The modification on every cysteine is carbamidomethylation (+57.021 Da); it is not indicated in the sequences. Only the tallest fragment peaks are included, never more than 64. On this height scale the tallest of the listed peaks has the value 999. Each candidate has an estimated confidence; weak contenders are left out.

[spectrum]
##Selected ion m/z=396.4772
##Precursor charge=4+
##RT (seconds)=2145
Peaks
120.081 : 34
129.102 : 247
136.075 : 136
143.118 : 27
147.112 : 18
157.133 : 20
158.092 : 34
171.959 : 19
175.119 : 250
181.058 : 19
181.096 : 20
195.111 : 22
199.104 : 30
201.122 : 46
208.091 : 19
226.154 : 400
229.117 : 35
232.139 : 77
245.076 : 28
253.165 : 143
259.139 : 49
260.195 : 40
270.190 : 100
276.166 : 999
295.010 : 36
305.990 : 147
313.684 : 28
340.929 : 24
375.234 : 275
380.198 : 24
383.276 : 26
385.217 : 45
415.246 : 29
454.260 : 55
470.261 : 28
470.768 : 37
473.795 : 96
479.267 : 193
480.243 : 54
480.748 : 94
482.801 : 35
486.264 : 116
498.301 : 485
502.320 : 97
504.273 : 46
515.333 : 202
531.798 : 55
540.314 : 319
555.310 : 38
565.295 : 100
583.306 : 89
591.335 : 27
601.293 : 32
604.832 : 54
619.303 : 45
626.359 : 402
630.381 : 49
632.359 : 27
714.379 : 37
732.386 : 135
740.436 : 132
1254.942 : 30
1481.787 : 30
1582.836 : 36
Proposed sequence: LRLDQPKLDEVTR
Estimated probability: 99%
Not ruled out: none close
Modifications: none | Elemental formula: C68H119N21O22 | Theoretical neutral mass: 1581.8839 Da | Intensity explained: 70% | Backbone bonds with an ion: 10 of 12 | Residues the ladder does not order: L1-R2, P6-K7
Explained peaks:
175.119,y1
276.166,y2
375.234,y3
504.273,y4
619.303,y5
732.386,y6
479.267,y8²⁺
270.190,b2
383.276,b3
498.301,b4
626.359,b5
313.684,b5²⁺
482.801,b8²⁺
540.314,b9²⁺
604.832,b10²⁺
470.261,b12³⁺
158.092,y1-NH3
259.139,y2-NH3
486.264,y4-H2O
601.293,y5-H2O
714.379,y6-H2O
253.165,b2-NH3
473.795,b8-H2O²⁺
531.798,b9-NH3²⁺
201.122,int. VT
226.154,int. PK
229.117,int. LD
245.076,int. DE
385.217,int. RLD
583.306,int. PKLDE

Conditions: The specimen is from Homo sapiens. Proteolysis was carried out with trypsin. For these spectra the fragmentation method was HCD.